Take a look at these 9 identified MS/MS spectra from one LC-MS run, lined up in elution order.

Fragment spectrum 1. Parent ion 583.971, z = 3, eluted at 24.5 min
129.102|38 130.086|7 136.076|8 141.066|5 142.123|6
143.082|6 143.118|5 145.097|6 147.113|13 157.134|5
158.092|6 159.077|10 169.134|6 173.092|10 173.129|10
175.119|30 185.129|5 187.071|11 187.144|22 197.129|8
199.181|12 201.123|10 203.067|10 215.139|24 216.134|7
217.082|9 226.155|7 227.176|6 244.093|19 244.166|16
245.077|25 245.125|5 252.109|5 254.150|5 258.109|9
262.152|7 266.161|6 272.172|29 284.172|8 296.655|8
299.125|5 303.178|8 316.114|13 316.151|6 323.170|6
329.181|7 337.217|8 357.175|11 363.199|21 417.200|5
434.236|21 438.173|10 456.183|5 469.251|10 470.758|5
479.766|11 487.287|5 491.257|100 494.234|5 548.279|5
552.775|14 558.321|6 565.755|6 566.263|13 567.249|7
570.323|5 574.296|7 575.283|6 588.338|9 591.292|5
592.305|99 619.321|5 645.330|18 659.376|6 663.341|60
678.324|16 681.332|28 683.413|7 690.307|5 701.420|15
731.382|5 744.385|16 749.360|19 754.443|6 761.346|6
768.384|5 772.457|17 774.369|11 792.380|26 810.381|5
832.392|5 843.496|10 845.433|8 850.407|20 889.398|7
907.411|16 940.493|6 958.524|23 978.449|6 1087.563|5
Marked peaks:
141.07 internal GT-H2O
143.08 internal AA
145.10 internal AT-CO
157.13 internal IA-CO
158.09 y1-NH3
159.08 internal GT
173.09 internal AT
175.12 y1
185.13 internal IA
187.07 internal AD
187.14 a2
197.13 b2-H2O
215.14 b2
216.13 internal SK
217.08 internal DE-CO
245.08 internal DE
245.13 y2-NH3
258.11 internal AAD
262.15 y2
296.66 y6++
316.11 internal ADE
323.17 y7-H2O++
363.20 y3
434.24 y4
470.76 b10-H2O++
479.77 b10++
487.29 b5
491.26 y5
570.32 b6-H2O
574.30 y6-H2O
575.28 y6-NH3
588.34 b6
592.31 y6
645.33 y7-H2O
663.34 y7
683.41 b7-H2O
701.42 b7
754.44 b8-H2O
768.38 y16++
772.46 b8
774.37 y8-H2O
792.38 y8
843.50 b9
889.40 y9-H2O
907.41 y9
958.52 b10
978.45 y10
1087.56 b11
Possible sequences:
1. LTSKGTIAADEATGATSR (99%)
Modifications: none
Matched intensity: 60%

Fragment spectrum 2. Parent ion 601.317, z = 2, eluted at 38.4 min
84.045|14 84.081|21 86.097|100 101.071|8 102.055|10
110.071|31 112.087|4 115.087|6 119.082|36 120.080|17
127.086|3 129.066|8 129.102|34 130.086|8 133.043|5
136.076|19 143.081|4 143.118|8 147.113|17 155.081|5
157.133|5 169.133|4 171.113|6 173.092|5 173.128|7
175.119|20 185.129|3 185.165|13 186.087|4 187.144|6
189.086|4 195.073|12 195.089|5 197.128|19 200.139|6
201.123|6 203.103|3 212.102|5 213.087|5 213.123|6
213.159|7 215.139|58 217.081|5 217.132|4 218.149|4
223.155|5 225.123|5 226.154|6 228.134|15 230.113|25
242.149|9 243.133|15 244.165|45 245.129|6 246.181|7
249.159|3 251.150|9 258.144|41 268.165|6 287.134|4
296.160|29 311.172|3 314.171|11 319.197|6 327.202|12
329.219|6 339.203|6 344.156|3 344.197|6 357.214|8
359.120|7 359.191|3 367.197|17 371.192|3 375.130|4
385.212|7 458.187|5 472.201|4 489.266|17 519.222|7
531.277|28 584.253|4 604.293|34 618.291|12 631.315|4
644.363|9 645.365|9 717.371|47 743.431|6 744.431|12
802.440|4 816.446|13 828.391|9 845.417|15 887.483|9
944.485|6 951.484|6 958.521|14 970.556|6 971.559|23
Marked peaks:
84.05 imm Q-NH3
84.08 imm K-NH3
86.10 imm L/I
101.07 imm Q
129.10 y1-H2O
130.09 y1-NH3
133.04 imm C(cam)
147.11 y1
226.15 y2-H2O
244.17 y2
258.14 b3
327.20 internal VQV
329.22 a4
339.20 b4-H2O
357.21 b4
359.19 y3
375.13 internal VC(cam)D
519.22 y4
618.29 y5
828.39 y7-NH3
845.42 y7
944.49 y8
Possible sequences:
1. SGLVQVVC(cam)DPK (99%)
Modifications: carbamidomethylation on C8
Matched intensity: 32%

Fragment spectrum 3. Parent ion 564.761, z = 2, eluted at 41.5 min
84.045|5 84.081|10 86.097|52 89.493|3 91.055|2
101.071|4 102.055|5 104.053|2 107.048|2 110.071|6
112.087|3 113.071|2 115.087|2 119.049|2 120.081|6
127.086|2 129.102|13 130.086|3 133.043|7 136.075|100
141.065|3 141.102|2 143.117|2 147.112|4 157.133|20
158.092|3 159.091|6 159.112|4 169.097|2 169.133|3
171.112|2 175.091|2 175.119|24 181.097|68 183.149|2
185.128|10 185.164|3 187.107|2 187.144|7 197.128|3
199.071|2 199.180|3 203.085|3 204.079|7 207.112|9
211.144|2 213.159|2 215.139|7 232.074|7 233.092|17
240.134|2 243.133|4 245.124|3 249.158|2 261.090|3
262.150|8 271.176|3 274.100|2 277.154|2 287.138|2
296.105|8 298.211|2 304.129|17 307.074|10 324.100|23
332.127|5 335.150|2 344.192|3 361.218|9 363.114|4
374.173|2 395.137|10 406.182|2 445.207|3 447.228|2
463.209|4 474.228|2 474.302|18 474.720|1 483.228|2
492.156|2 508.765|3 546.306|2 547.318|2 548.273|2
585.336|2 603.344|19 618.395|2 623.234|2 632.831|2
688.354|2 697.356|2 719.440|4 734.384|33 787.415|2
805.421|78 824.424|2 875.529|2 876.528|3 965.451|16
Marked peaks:
84.05 imm E-H2O
86.10 imm L/I
102.06 imm E
104.05 imm M
112.09 imm R-NH3
133.04 imm C(cam)
136.08 imm Y
158.09 y1-NH3
159.11 internal VS-CO
169.10 internal VS-H2O
175.12 y1
185.16 internal IV-CO
187.11 internal VS
203.09 internal AM
204.08 internal C(cam)A-CO
213.16 internal IV
215.14 internal EI-CO
232.07 internal C(cam)A
243.13 internal EI
245.12 y2-NH3
261.09 internal ME
262.15 y2
296.11 a2
324.10 b2
332.13 internal AME
344.19 y3-NH3
361.22 y3
363.11 internal C(cam)AM
374.17 internal MEI
395.14 b3
445.21 internal AMEI
474.23 y8-H2O++
474.30 y4
474.72 y8-NH3++
483.23 y8++
492.16 internal C(cam)AME
585.34 y5-H2O
603.34 y5
734.38 y6
787.42 y7-H2O
805.42 y7
965.45 y8
Possible sequences:
1. YC(cam)AMEIVSR (99%)
Modifications: carbamidomethylation on C2
Matched intensity: 62%

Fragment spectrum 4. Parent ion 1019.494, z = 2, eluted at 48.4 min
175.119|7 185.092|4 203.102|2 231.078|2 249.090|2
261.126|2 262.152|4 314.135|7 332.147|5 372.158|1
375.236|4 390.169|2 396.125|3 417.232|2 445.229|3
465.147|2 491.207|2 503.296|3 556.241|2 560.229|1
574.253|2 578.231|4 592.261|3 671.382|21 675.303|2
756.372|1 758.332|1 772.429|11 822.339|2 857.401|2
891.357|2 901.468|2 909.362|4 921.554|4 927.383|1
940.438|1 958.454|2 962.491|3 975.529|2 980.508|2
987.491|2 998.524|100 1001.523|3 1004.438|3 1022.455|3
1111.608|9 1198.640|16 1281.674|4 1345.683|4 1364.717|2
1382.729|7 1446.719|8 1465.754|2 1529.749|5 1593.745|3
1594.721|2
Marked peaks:
175.12 y1
185.09 b2-H2O
203.10 b2
231.08 internal M(ox)T-H2O
249.09 internal M(ox)T
261.13 internal IM(ox)
262.15 y2
314.14 b3-H2O
332.15 b3
372.16 internal EIM(ox)-H2O
375.24 y3
390.17 internal EIM(ox)
396.13 internal M(ox)TM(ox)
417.23 a4
445.23 b4
503.30 y5
574.25 b5-H2O
592.26 b5
671.38 y7
675.30 b6-H2O
772.43 y8
822.34 b7-H2O
901.47 y9
909.36 b8-H2O
927.38 b8
980.51 y10-H2O
987.49 p-CH4SO++
998.52 y10
1022.46 b9-H2O
1111.61 y11
1198.64 y12
1281.67 y13-CH4SO
1345.68 y13
1382.73 y14-CH4SO
1446.72 y14
1593.75 y15
Possible sequences:
1. TTEIM(ox)TM(ox)SLPETPAGALSR (99%)
Modifications: oxidation on M5 and oxidation on M7
Matched intensity: 86%

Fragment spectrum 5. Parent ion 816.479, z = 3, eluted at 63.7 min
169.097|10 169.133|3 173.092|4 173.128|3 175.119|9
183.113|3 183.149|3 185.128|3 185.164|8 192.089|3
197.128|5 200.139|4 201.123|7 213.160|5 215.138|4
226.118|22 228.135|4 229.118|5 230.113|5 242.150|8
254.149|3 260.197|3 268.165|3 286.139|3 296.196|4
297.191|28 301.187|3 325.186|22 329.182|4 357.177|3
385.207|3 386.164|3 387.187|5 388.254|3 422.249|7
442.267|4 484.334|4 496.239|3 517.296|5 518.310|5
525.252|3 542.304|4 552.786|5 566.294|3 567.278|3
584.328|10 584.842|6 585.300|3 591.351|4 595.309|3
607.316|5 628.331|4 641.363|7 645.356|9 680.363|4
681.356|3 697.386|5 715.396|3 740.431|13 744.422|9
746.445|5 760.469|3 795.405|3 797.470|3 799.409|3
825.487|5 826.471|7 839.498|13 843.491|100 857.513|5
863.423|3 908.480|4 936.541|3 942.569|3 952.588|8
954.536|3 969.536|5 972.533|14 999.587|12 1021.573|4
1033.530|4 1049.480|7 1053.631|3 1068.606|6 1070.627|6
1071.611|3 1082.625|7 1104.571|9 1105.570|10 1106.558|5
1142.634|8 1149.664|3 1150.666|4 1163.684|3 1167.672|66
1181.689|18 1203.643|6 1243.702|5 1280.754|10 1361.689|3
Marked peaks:
169.10 internal PA
169.13 internal VP-CO
173.09 internal TA
185.16 internal LV-CO
197.13 internal VP
200.14 internal NL-CO
201.12 internal DL-CO
213.16 internal LV
215.14 internal IT
226.12 internal PAG
228.14 internal NL
229.12 internal DL
230.11 internal TAG
254.15 internal GVP
260.20 y2
268.17 internal VPA
286.14 internal GDL
325.19 internal AGVP
329.18 internal TNL
357.18 internal PGTT
385.21 internal GDLV
422.25 y8++
442.27 internal TNLL
518.31 b10-H2O++
591.35 b12++
641.36 b6
740.43 b7
744.42 b16-H2O++
746.45 y7
825.49 y8-H2O
826.47 y8-NH3
839.50 b8
843.49 y8
942.57 y9
952.59 b9
972.53 b21-NH3++
999.59 y10
1053.63 b10
1070.63 y11
1142.63 b24-NH3++
1149.66 y12-H2O
1150.67 y12-NH3
1163.68 b12-H2O
1167.67 y12
1181.69 b12
1280.75 b13
Possible sequences:
1. VKQGDLVVITAGVPAGVPGTTNLLK (99%)
Modifications: none
Matched intensity: 64%

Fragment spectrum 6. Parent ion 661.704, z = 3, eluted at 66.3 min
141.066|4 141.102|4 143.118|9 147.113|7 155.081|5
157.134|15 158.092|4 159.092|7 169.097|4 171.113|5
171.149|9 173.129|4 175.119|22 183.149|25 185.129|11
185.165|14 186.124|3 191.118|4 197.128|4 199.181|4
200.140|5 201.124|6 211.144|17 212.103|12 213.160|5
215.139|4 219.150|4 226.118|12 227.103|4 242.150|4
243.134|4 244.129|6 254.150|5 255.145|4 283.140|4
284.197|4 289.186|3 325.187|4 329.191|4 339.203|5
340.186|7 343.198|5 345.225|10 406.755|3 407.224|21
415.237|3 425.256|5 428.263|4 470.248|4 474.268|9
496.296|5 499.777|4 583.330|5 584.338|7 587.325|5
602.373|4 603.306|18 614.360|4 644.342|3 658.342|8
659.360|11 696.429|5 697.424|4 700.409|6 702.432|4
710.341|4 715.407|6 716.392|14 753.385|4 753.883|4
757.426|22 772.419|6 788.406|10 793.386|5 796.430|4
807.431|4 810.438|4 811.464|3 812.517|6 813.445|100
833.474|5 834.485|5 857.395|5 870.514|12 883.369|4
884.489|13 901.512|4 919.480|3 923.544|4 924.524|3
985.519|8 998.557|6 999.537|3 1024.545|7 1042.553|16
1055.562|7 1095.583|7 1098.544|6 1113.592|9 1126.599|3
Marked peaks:
141.10 internal AP-CO
143.12 internal LG-CO
157.13 internal IA-CO
158.09 y1-NH3
169.10 internal AP
171.11 internal LG
175.12 y1
183.15 internal PL-CO
185.13 internal IA
211.14 internal PL
215.14 internal LE-CO
226.12 b2-H2O
227.10 b2-NH3
242.15 internal GIA
243.13 internal LE
244.13 b2
284.20 internal LLG
325.19 b3-H2O
340.19 internal PLE
343.20 b3
345.23 y3
407.22 y7++
415.24 internal MLLG
474.27 y4
587.33 b5
603.31 y5
700.41 b6
716.39 y6
757.43 b7
796.43 y7-NH3
813.45 y7
870.51 b8
884.49 y8
923.54 b9-H2O
924.52 b9-NH3
985.52 y9
998.56 b10
1024.55 y10-H2O
1042.55 y10
1095.58 y11-H2O
1113.59 y11
Possible sequences:
1. DKVMLLGIAGTAPLEEGIR (99%)
Modifications: none
Matched intensity: 61%

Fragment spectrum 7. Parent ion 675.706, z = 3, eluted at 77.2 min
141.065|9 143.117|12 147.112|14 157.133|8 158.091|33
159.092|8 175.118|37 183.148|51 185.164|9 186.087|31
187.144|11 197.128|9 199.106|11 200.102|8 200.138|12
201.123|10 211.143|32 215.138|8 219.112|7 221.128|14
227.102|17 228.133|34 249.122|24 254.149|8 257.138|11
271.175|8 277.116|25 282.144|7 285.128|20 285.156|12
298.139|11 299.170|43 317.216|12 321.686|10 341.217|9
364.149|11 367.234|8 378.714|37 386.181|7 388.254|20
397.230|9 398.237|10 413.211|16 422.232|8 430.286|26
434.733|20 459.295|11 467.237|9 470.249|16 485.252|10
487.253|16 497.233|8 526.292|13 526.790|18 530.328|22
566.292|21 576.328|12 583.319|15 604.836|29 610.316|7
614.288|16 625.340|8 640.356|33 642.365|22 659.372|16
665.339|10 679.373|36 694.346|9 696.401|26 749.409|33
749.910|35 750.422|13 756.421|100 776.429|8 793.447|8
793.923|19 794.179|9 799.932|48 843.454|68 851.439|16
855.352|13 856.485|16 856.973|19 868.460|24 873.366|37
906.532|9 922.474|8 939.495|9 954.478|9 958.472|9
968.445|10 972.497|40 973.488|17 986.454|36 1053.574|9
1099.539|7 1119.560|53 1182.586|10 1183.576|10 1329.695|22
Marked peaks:
147.11 y1
158.09 a2
186.09 b2
200.10 internal AAG
271.18 a3
282.14 b3-NH3
285.16 internal NIG
298.14 internal PEA
299.17 b3
317.22 y3
341.22 internal INI
364.15 internal FES
378.71 y8++
388.25 y4
398.24 internal INIG
413.21 b4
422.23 y9++
459.30 y5
487.25 internal PIFE
497.23 internal PEAAAG
526.29 b5
530.33 y6
566.29 b6-NH3
583.32 b6
659.37 y7
679.37 b7-NH3
696.40 b7
756.42 y8
776.43 b8-NH3
793.45 b8
843.45 y9
906.53 b9
954.48 y10-H2O
972.50 y10
1119.56 y11
1329.70 y13
Possible sequences:
1. NAINIGLPIFESPEAAAGIK (99%)
Modifications: none
Matched intensity: 42%

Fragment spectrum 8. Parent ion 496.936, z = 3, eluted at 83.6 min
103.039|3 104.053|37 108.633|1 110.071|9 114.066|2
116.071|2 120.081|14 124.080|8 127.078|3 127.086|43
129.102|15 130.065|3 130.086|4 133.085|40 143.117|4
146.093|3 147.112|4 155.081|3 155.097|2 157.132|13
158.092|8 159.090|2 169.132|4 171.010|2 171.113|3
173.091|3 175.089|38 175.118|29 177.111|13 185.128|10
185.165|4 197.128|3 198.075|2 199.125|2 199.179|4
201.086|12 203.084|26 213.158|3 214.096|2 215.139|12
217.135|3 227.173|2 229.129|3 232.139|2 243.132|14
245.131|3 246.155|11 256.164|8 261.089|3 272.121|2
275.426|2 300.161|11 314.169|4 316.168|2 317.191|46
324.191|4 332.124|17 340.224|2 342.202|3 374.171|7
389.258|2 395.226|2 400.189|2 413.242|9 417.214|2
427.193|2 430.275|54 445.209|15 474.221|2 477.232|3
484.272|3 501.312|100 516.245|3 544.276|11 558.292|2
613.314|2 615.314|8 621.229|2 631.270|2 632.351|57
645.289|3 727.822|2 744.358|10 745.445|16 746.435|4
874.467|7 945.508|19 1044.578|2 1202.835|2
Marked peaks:
104.05 imm M
143.12 internal VA-CO
157.13 internal AI-CO
158.09 y1-NH3
171.11 internal VA
173.09 internal AE-CO
175.09 a2
175.12 y1
185.13 internal AI
185.17 internal LV-CO
201.09 internal AE
203.08 b2
213.16 internal LV
215.14 internal EL-CO
217.14 internal LM-CO
229.13 y2-NH3
243.13 internal EL
245.13 internal LM
246.16 y2
256.16 internal AIA
261.09 internal ME
300.16 y3-NH3
314.17 internal AEL
316.17 internal LMA
317.19 y3
324.19 internal ELV-H2O
332.12 b3
342.20 internal ELV
374.17 internal MEL
417.21 a4
430.28 y4
445.21 b4
501.31 y5
544.28 b5
615.31 b6
632.35 y6
744.36 b7
945.51 y9
1044.58 y10
Possible sequences:
1. AMELVAELMAIAAR (99%)
Modifications: none
Matched intensity: 69%

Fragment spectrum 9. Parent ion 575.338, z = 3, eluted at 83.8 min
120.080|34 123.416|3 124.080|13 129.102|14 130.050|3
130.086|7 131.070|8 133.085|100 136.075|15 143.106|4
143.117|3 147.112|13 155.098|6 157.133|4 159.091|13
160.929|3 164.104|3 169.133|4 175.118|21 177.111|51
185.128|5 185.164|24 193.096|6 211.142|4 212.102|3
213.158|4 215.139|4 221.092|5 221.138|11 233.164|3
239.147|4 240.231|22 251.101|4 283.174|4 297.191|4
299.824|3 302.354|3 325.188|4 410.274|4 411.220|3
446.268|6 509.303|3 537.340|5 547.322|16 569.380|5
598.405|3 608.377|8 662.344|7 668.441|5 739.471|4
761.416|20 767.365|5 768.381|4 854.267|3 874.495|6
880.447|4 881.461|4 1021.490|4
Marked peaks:
129.10 y1-H2O
130.09 y1-NH3
147.11 y1
159.09 imm W
185.16 a2
212.10 internal GPG
213.16 b2
325.19 internal IGPG
446.27 y3
537.34 b6
547.32 y4
608.38 b7
662.34 y5
761.42 y6
874.50 y7
Possible sequences:
1. VIGPGLALEIVDTWLK (99%)
Modifications: none
Matched intensity: 27%

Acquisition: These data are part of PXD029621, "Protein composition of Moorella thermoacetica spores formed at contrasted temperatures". The sample analysed here came from Moorella thermoacetica ATCC 39073. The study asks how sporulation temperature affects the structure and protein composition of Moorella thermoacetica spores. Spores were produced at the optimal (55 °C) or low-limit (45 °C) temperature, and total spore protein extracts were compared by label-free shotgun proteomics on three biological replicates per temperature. Recorded for this sample: strain: ATCC 39073; material: spores; treatment: sporulation at 55 °C; medium: meat liver agar; extract: total spore protein extract. Peptides were produced with trypsin as the protease. Acquisition: HCD on Exactive Plus.